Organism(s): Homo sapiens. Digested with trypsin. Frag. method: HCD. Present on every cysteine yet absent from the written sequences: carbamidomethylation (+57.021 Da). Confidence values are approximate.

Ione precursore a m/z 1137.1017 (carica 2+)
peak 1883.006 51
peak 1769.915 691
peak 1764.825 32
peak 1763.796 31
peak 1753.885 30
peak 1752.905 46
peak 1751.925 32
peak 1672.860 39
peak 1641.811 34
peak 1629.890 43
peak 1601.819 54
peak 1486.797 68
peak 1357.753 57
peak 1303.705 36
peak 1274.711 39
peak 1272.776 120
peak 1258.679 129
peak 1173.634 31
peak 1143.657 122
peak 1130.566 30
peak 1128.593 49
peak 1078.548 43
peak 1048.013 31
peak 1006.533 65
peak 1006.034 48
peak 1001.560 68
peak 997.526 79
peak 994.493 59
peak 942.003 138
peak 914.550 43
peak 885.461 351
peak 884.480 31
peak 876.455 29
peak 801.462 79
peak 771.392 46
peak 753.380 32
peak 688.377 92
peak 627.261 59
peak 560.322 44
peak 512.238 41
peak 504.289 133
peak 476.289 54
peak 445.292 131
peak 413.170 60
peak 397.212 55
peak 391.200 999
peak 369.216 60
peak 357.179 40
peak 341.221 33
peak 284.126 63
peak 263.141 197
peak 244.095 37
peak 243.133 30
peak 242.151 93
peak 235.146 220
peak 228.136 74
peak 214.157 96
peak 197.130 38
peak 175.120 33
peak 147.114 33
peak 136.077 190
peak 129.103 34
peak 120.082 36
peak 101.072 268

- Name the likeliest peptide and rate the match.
  YVQLPADEVDTQLLQDAARK
Estimated confidence: secure, 99%
Could also be: none close

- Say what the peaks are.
  391.200,b3
1769.915,y16
885.461,y16^2
101.072,imm(Q)
235.146,a2
263.141,b2
136.077,imm(Y)
942.003,y17^2
504.289,b4
445.292,y4
1258.679,y11
1143.657,y10
214.157,int. QL-CO
242.151,int. QL
688.377,y6
997.526,y18-NH3^2
801.462,y7
228.136,int. VQ
1486.797,y13
1006.533,y18^2+i
284.126,int. PAD
413.170,int. PADE
1357.753,y12
397.212,int. LPAD
1601.819,y14
476.289,a4
1883.006,y17
1128.593,p-NH3^2
1006.034,y18^2
560.322,y5
914.550,y8
512.238,int. PADEV
357.179,int. LQD
1672.860,y15
244.095,int. QD
129.103,y1-H2O
341.221,int. VQL
147.114,y1
876.455,y16-H2O^2

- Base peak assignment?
  m/z 391.200 is b3: the first 3 residues (YVQ), charge 1+.

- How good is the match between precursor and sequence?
  Taking 1137.0922 as the calculated m/z, the error equals +8.3 ppm.

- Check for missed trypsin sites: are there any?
  The missed-cleavage count is 1, with no cut after R19.

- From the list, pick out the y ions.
  y1, y4, y5, y6, y7, y8, y10, y11, y12, y13, y14, y15, y16, y17 and y18.